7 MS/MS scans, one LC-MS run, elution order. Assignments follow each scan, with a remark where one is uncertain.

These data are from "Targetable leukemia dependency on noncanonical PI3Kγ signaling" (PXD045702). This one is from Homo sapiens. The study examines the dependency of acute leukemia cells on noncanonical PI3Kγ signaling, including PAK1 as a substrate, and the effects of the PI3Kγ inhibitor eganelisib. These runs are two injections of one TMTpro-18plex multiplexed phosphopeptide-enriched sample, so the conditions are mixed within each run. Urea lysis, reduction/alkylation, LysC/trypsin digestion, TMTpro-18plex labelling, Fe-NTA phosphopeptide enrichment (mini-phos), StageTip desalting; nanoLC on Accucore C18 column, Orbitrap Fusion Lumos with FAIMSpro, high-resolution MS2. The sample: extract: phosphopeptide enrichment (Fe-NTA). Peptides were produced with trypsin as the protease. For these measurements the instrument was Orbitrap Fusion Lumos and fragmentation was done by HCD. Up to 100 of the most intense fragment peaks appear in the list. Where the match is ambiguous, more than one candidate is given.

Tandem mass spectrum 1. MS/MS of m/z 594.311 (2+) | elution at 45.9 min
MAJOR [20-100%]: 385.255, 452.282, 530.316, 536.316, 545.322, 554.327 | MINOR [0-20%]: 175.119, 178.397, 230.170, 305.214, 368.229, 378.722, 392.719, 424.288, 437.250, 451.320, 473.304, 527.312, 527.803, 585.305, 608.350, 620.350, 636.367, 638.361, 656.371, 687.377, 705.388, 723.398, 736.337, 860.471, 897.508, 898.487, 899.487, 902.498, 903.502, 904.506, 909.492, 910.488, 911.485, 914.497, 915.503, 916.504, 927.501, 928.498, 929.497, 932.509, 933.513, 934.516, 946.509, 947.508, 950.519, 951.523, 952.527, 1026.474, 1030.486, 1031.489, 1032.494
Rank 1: [TMTpro]-FPSS[Phospho]PLR
Probability: 95%
Mods: a TMTpro tag on the N-terminus and phosphorylation on S4
Bond coverage: 4 of 6
Protein: Retinoblastoma-associated protein (RB1, P06400)
Protein positions: 792-798
Order not fixed by the main ion series: P2-S3, P5-L6
Fragment annotation:
m/z 175.119: y1
m/z 305.214: whole tag
m/z 368.229: y3-NH3
m/z 385.255: y3
m/z 424.288: a1
m/z 452.282: b1
m/z 545.322: prec-H3PO4++
m/z 585.305: prec-H2O++
m/z 636.367: b3
m/z 638.361: y6-H3PO4
m/z 705.388: b4-H3PO4
m/z 736.337: y6

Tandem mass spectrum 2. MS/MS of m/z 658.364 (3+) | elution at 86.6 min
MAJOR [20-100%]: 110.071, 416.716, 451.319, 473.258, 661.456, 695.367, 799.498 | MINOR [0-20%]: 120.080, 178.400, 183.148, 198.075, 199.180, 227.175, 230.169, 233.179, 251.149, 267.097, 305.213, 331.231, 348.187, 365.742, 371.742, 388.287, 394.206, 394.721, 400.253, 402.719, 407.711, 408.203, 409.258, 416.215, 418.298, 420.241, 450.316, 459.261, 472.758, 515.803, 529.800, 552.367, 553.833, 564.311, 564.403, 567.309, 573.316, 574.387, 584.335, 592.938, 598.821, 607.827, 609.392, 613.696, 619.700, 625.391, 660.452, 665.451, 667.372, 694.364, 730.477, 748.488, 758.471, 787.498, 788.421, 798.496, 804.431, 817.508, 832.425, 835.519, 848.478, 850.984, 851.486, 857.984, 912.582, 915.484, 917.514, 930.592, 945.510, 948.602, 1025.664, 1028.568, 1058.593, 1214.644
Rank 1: [TMTpro]-DFQHLISS[Phospho]PLK[TMTpro]
Probability: 95%
Runners-up: [TMTpro]-DFQHLIS[Phospho]SPLK[TMTpro] 5%
Mods: a TMTpro tag on the N-terminus, phosphorylation on S8 and a TMTpro tag on K11
Bond coverage: 10 of 10
Protein: Transcription termination factor 1 (TTF1, Q15361)
Protein positions: 58-68
Order not fixed by the main ion series: none
Fragment annotation for the first candidate:
m/z 110.071: immonium H
m/z 120.080: immonium F
m/z 199.180: int. LI-CO
m/z 227.175: int. LI
m/z 251.149: int. HL
m/z 305.213: whole tag
m/z 331.231: y3++
m/z 365.742: y4-H3PO4++
m/z 407.711: b4-H2O++
m/z 408.203: b4-NH3++
m/z 409.258: y5-H3PO4++
m/z 416.716: b4++
m/z 420.241: b1
m/z 451.319: y1
m/z 473.258: b5++
m/z 529.800: b6++
m/z 564.311: b7-H2O++
m/z 564.403: y2
m/z 567.309: b2
m/z 573.316: b7++
m/z 607.827: b8-H3PO4++
m/z 661.456: y3
m/z 667.372: a3
m/z 695.367: b3
m/z 730.477: y4-H3PO4
m/z 804.431: a4
m/z 817.508: y5-H3PO4
m/z 832.425: b4
m/z 915.484: y5
m/z 917.514: a5
m/z 930.592: y6-H3PO4
m/z 945.510: b5
m/z 1028.568: y6
m/z 1058.593: b6
m/z 1214.644: b8-H3PO4

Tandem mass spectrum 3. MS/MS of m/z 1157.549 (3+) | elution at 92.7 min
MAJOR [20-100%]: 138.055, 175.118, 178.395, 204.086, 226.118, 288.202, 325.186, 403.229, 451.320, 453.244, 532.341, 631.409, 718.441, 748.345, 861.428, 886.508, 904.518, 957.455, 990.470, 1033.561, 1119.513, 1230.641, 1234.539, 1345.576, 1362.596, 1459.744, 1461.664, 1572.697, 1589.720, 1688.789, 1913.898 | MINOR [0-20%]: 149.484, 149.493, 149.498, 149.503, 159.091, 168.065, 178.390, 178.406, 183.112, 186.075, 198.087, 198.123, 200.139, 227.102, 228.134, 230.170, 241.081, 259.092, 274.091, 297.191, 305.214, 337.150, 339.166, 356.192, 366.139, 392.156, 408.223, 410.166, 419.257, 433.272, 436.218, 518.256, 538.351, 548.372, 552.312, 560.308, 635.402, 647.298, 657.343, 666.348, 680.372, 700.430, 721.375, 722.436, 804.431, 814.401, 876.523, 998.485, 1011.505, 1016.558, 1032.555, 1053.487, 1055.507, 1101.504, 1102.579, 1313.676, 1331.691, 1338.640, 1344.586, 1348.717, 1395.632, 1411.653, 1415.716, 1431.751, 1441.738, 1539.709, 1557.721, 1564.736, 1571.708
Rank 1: [TMTpro]-NLVSWES[Phospho]QTQPQVQVQDEEITEDDLR
Probability: 98%
Mods: a TMTpro tag on the N-terminus and phosphorylation on S7
Bond coverage: 21 of 25
Protein: Syntaxin-7 (STX7, O15400)
Protein positions: 141-166
Order not fixed by the main ion series: S7-Q10, P11-Q12
Fragment annotation:
m/z 159.091: immonium W
m/z 175.118: y1
m/z 198.123: int. QP-CO
m/z 200.139: int. QV-CO
m/z 226.118: int. QP
m/z 228.134: int. QV
m/z 241.081: int. EE-H2O
m/z 259.092: int. EE
m/z 288.202: y2
m/z 305.214: whole tag
m/z 325.186: int. PQV
m/z 356.192: int. QVQ
m/z 403.229: y3
m/z 419.257: b1
m/z 453.244: int. QPQV
m/z 518.256: y4
m/z 532.341: b2
m/z 552.312: int. PQVQV
m/z 631.409: b3
m/z 647.298: y5
m/z 680.372: int. PQVQVQ
m/z 700.430: b4-H2O
m/z 718.441: b4
m/z 748.345: y6
m/z 861.428: y7
m/z 876.523: a5
m/z 886.508: b5-H2O
m/z 904.518: b5
m/z 957.455: y16++
m/z 990.470: y8
m/z 1033.561: b6
m/z 1101.504: y9-H2O
m/z 1102.579: b7-H3PO4
m/z 1119.513: y9
m/z 1230.641: b8-H3PO4
m/z 1234.539: y10
m/z 1331.691: b9-H3PO4
m/z 1344.586: y11-H2O
m/z 1345.576: y11-NH3
m/z 1362.596: y11
m/z 1411.653: b9-H2O
m/z 1459.744: b10-H3PO4
m/z 1461.664: y12
m/z 1539.709: b10-H2O
m/z 1557.721: b10
m/z 1571.708: y13-H2O
m/z 1572.697: y13-NH3
m/z 1589.720: y13
m/z 1688.789: y14
m/z 1913.898: y16

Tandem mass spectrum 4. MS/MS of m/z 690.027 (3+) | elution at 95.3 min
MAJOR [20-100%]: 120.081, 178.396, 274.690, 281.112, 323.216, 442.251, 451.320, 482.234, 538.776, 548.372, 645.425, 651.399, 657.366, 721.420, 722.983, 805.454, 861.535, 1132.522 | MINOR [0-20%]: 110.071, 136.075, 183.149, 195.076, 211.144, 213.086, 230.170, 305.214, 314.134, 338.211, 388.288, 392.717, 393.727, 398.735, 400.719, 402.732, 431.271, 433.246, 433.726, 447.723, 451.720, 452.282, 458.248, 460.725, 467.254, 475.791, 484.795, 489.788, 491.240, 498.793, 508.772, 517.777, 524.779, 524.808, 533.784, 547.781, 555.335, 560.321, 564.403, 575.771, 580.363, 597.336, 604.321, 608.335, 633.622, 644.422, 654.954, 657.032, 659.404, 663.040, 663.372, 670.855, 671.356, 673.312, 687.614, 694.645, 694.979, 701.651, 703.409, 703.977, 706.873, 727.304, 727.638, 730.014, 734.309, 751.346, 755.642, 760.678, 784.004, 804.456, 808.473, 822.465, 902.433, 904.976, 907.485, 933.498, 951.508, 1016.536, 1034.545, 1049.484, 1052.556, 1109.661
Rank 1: [TMTpro]-FSS[Phospho]LTETLC[Carbamidomethyl]PPK[TMTpro]
Probability: 65%
Runners-up: [TMTpro]-FS[Phospho]SLTETLC[Carbamidomethyl]PPK[TMTpro] 35%
Protein: LysM and putative peptidoglycan-binding domain-containing protein 3 (LYSMD3, Q7Z3D4)
Protein positions: 114-125
Fragment annotation for the first candidate:
m/z 120.081: immonium F
m/z 274.690: y2++
m/z 305.214: whole tag
m/z 323.216: y3++
m/z 451.320: y1
m/z 452.282: b1
m/z 548.372: y2
m/z 608.335: b3-H3PO4
m/z 645.425: y3
m/z 657.366: prec-H3PO4+++
m/z 721.420: b4-H3PO4
m/z 805.454: y4
m/z 822.465: b5-H3PO4
m/z 902.433: b5-H2O
m/z 951.508: b6-H3PO4
m/z 1049.484: b6
m/z 1052.556: b7-H3PO4
m/z 1132.522: b7-H2O

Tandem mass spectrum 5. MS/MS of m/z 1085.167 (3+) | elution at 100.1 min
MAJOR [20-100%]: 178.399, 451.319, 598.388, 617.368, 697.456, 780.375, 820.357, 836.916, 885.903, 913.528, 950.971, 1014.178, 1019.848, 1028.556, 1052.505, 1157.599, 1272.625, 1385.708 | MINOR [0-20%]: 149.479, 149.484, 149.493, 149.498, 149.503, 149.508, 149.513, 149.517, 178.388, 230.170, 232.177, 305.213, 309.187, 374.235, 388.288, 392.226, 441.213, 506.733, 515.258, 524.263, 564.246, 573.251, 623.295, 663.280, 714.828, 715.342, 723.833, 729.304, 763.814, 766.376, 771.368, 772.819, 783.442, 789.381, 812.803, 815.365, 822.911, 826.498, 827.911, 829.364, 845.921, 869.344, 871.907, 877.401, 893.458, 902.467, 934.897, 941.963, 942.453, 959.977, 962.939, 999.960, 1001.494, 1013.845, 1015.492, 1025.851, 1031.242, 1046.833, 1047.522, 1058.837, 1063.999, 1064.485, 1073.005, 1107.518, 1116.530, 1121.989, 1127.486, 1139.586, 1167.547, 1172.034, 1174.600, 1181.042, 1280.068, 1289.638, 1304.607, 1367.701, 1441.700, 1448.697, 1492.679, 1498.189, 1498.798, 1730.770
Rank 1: [TMTpro]-S[Phospho]SRPS[Phospho]MDSEGGSLLLDEDSEVFK[TMTpro]
Probability: 75%
Runners-up: [TMTpro]-SS[Phospho]RPS[Phospho]MDSEGGSLLLDEDSEVFK[TMTpro] 15%; [TMTpro]-S[Phospho]SRPSMDS[Phospho]EGGSLLLDEDSEVFK[TMTpro] 5%
Protein: PDZ and LIM domain protein 2 (PDLIM2, Q96JY6)
Protein positions: 202-224
Fragment annotation for the first candidate:
m/z 305.213: whole tag
m/z 309.187: b3-H3PO4++
m/z 441.213: b5-H3PO4++
m/z 451.319: y1
m/z 506.733: b6-H3PO4++
m/z 564.246: b7-H3PO4++
m/z 598.388: y2
m/z 617.368: b3-H3PO4
m/z 697.456: y3
m/z 715.342: b3
m/z 729.304: b11-H3PO4++
m/z 772.819: b12-H3PO4++
m/z 812.803: b12-H2O++
m/z 826.498: y4
m/z 829.364: b13-H3PO4++
m/z 869.344: b13-H2O++
m/z 885.903: b14-H3PO4++
m/z 913.528: y5
m/z 934.897: b14++
m/z 942.453: b15-H3PO4++
m/z 999.960: b16-H3PO4++
m/z 1028.556: y6
m/z 1052.505: prec-H3PO4+++
m/z 1064.485: b17-H3PO4++
m/z 1121.989: b18-H3PO4++
m/z 1127.486: b7-H3PO4
m/z 1139.586: y7-H2O
m/z 1157.599: y7
m/z 1272.625: y8
m/z 1367.701: y9-H2O
m/z 1385.708: y9
m/z 1498.798: y10

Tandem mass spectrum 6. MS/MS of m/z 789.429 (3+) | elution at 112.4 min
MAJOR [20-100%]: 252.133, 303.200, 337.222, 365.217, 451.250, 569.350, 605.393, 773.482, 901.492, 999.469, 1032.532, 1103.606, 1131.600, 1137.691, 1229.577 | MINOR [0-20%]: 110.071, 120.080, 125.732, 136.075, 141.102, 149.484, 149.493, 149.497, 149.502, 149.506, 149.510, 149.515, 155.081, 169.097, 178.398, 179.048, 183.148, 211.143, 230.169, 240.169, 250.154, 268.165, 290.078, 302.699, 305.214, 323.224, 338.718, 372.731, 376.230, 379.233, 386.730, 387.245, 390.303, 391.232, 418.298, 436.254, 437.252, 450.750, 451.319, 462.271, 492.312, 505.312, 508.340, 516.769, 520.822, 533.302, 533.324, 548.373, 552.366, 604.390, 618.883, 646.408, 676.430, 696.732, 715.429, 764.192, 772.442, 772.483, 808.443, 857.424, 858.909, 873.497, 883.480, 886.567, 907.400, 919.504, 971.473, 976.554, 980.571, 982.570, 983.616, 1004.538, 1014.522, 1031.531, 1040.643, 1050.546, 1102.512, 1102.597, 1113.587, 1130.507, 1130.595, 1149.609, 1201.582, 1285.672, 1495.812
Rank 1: [TMTpro]-LDLS[Phospho]GEMVPGPLPAPGK[TMTpro]
Probability: 99%
Mods: a TMTpro tag on the N-terminus, phosphorylation on S4 and a TMTpro tag on K17
Bond coverage: 14 of 16
Protein: Centrosomal protein of 72 kDa (CEP72, Q9P209)
Protein positions: 315-331
Order not fixed by the main ion series: S4-E6
Fragment annotation:
m/z 141.102: int. PA-CO
m/z 155.081: int. PG
m/z 169.097: int. PA
m/z 183.148: int. PL-CO
m/z 211.143: int. PL
m/z 252.133: int. PGP
m/z 268.165: int. GPL
m/z 303.200: y3++
m/z 305.214: whole tag
m/z 338.718: y4++
m/z 365.217: int. PGPL
m/z 379.233: int. PLPA
m/z 387.245: y5++
m/z 390.303: a1
m/z 418.298: b1
m/z 451.319: y1
m/z 462.271: int. PGPLP
m/z 492.312: y7++
m/z 508.340: y2
m/z 520.822: y8++
m/z 533.324: b2
m/z 569.350: y9++
m/z 605.393: y3
m/z 618.883: y10++
m/z 646.408: b3
m/z 676.430: y4
m/z 715.429: b4-H3PO4
m/z 773.482: y5
m/z 886.567: y6
m/z 901.492: b6-H3PO4
m/z 971.473: a6
m/z 983.616: y7
m/z 999.469: b6
m/z 1032.532: b7-H3PO4
m/z 1040.643: y8
m/z 1102.512: a7
m/z 1130.507: b7
m/z 1131.600: b8-H3PO4
m/z 1137.691: y9
m/z 1201.582: a8
m/z 1229.577: b8
m/z 1285.672: b10-H3PO4
m/z 1495.812: b12-H3PO4

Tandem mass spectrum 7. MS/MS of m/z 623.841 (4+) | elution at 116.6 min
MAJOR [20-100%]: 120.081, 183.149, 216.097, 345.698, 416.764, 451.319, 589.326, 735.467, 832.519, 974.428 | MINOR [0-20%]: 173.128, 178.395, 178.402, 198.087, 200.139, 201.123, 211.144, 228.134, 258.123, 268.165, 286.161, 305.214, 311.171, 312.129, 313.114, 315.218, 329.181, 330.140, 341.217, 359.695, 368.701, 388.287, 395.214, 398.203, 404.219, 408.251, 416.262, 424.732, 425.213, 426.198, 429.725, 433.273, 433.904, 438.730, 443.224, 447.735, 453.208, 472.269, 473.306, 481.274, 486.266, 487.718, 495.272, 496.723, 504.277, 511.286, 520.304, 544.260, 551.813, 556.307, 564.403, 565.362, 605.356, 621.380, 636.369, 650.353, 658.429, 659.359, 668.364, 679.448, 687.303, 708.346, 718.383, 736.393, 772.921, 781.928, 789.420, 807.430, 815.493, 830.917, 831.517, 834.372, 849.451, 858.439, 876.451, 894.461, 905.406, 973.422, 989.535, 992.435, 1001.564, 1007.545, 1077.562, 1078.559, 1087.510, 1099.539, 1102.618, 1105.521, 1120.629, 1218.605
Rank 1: [TMTpro]-QSS[Phospho]FASLLNTNIPIGNK[TMTpro]
Probability: 90%
Runners-up: [TMTpro]-QS[Phospho]SFASLLNTNIPIGNK[TMTpro] 10%
Mods: a TMTpro tag on the N-terminus, phosphorylation on S3 and a TMTpro tag on K17
Bond coverage: 13 of 16
Protein: Ubiquitin carboxyl-terminal hydrolase 34 (USP34, Q70CQ2)
Protein positions: 485-501
Order not fixed by the main ion series: N9-N11, I14-G15
Fragment annotation for the first candidate:
m/z 120.081: immonium F
m/z 173.128: int. SL-CO
m/z 183.149: int. IP-CO
m/z 198.087: int. NT-H2O
m/z 200.139: int. LN-CO
m/z 201.123: int. SL
m/z 211.144: int. IP
m/z 216.097: int. NT
m/z 228.134: int. LN
m/z 268.165: int. PIG
m/z 305.214: whole tag
m/z 311.171: int. LNT-H2O
m/z 312.129: int. NTN-H2O
m/z 329.181: int. LNT
m/z 330.140: int. NTN
m/z 341.217: int. LLN
m/z 408.251: y5-NH3++
m/z 416.764: y5++
m/z 433.273: b1
m/z 443.224: int. LNTN
m/z 451.319: y1
m/z 473.306: y6++
m/z 520.304: b2
m/z 565.362: y2
m/z 589.326: b3-H3PO4
m/z 605.356: y3-NH3
m/z 687.303: b3
m/z 735.467: y4
m/z 736.393: b4-H3PO4
m/z 807.430: b5-H3PO4
m/z 815.493: y5-NH3
m/z 832.519: y5
m/z 834.372: b4
m/z 894.461: b6-H3PO4
m/z 905.406: b5
m/z 974.428: b6-H2O
m/z 992.435: b6
m/z 1007.545: b7-H3PO4
m/z 1087.510: b7-H2O
m/z 1105.521: b7
m/z 1120.629: b8-H3PO4
m/z 1218.605: b8